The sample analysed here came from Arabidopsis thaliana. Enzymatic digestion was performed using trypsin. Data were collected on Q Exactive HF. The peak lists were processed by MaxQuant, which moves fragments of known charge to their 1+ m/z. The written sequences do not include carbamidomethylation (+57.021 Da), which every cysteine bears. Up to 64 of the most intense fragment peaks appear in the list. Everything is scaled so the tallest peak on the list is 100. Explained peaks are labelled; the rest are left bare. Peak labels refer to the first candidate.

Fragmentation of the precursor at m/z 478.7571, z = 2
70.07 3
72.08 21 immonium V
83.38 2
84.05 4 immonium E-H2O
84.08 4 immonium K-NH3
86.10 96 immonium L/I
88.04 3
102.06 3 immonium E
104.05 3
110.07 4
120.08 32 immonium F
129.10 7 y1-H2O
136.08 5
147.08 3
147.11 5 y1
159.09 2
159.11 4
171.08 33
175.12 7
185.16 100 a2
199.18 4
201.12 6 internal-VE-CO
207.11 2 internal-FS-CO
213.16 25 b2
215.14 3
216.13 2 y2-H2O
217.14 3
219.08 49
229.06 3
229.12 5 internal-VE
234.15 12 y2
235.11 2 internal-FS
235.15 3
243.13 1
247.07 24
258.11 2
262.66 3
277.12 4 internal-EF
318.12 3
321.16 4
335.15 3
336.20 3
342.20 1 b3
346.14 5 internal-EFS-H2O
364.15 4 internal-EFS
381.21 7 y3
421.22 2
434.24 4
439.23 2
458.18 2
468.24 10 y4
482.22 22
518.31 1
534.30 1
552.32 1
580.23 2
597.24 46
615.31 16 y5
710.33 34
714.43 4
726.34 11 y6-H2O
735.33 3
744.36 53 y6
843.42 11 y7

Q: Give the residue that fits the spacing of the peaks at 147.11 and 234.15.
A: The distance between the peaks is 87.04, which fits the residue mass of serine (S), 87.03.

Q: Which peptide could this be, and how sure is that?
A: LVEFSFSK - 0.99